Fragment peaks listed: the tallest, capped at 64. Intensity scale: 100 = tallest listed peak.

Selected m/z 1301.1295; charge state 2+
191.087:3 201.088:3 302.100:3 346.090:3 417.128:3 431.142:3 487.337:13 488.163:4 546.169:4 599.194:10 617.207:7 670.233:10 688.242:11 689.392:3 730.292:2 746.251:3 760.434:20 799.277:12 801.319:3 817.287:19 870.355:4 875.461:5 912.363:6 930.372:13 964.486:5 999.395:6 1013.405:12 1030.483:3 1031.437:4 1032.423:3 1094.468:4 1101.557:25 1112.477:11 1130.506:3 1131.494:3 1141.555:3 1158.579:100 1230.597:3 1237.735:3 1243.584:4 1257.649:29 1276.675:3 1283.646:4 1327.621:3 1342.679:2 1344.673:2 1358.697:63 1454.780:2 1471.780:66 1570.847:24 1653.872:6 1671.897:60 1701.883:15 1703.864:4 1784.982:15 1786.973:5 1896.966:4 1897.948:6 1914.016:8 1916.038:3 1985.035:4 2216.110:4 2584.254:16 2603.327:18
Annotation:
- y4, 487.337
- y6 +SD, 689.392
- y7 +A, 760.434
- y8 +D, 875.461
- y10 +PE, 1101.557
- y11 +G, 1158.579
- y12 +V, 1257.649
- y13 +T, 1358.697
- y14 +L, 1471.780
- y15 +V, 1570.847
- y16 +T, 1671.897
- y17 +I, 1784.982
- y18 +E, 1914.016
- b2 +EA, 201.088
- b6, 617.207
- b7 +A, 688.242
- b8 +E, 817.287
- b9 +I, 930.372
- y11-NH3, 1141.555
- y16-H2O, 1653.872
- b6-H2O, 599.194
- b7-H2O, 670.233
- b8-H2O, 799.277
- b9-H2O, 912.363
- b10-H2O, 1013.405
- b11-H2O, 1112.477
- internal ADD, 302.100
- internal DDD, 346.090
- internal ADDD, 417.128
- internal DDAE, 431.142
Best candidate: EAADDDAEITVLTVGPEDASDALRK (confident, 99%)
PTMs: none
Theoretical neutral mass: 2600.2453 Da
Precursor error: -0.3 ppm
Protein: Electron transfer flavoprotein subunit beta (etfB, A0ABY3ZAW8)
Protein positions: 52-76

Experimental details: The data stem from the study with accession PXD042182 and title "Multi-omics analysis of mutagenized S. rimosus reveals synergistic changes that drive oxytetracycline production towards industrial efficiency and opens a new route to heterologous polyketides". Organism: Streptomyces rimosus subsp. rimosus. Sample details: material: cells. Digested with trypsin. The spectra were recorded on Q Exactive HF. Charge deconvolution was applied to those fragments whose charge was readable.